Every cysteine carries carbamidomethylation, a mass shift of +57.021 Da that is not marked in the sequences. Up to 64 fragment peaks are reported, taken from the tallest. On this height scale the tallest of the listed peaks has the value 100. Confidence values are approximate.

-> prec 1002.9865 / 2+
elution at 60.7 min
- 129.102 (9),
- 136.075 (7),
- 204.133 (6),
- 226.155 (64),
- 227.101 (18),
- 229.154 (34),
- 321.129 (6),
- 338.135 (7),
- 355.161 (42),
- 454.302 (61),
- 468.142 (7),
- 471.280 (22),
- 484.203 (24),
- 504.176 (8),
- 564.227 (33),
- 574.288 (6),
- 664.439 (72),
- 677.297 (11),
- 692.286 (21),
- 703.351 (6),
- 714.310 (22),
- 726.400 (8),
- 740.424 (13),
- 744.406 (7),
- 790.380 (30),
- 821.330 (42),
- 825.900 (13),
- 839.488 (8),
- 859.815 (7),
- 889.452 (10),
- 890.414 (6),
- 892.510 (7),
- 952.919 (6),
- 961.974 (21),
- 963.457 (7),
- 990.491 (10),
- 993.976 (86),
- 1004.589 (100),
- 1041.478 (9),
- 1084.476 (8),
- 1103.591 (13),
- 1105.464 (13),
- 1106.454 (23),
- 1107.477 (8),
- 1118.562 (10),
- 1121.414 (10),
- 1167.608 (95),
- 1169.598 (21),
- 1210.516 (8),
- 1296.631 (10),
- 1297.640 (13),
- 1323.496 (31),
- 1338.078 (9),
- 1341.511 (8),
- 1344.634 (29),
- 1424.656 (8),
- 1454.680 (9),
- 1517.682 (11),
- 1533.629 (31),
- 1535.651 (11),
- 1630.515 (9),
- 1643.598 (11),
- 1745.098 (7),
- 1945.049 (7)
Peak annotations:
m/z 229.15: y2 +PL
m/z 454.30: y4 +PK
m/z 664.44: y6 +PL
m/z 1167.61: y11
m/z 1296.63: y12 +E
m/z 825.90: y15++ +PEQ
m/z 890.41: y16++ +E
m/z 355.16: b3 +QPE
m/z 1341.51: b12
m/z 338.14: b3-NH3
m/z 564.23: b5-NH3
m/z 692.29: b6-NH3
m/z 821.33: b7-NH3
m/z 1323.50: b12-H2O
m/z 1533.63: b14-H2O
m/z 993.98: precursor-H2O++
m/z 226.16: int(PK)
m/z 227.10: int(PE)
m/z 484.20: int(EPEQ)
m/z 504.18: int(PGM[Oxidation]SD)
m/z 1297.64: y12 iso1
Sequence: QPEPEQEPGM[Oxidation]SDPLPKPL
Chance of being right: 0.60
Lower-ranked matches: QPEPEQEP[Oxidation]GMSDPLPKPL (confidence 0.30)
The fragments leave the site open.
Organism: Homo sapiens; Neutral mass: 2003.958 Da

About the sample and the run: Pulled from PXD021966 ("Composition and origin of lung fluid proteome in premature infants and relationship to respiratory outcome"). Taxonomy: Homo sapiens. Sample conditions: material: tracheal aspirate; clinical group: intubated premature infant with lung injury. Proteins were cut into peptides with trypsin. The mass spectrometer used was Q Exactive, with HCD as the fragmentation method.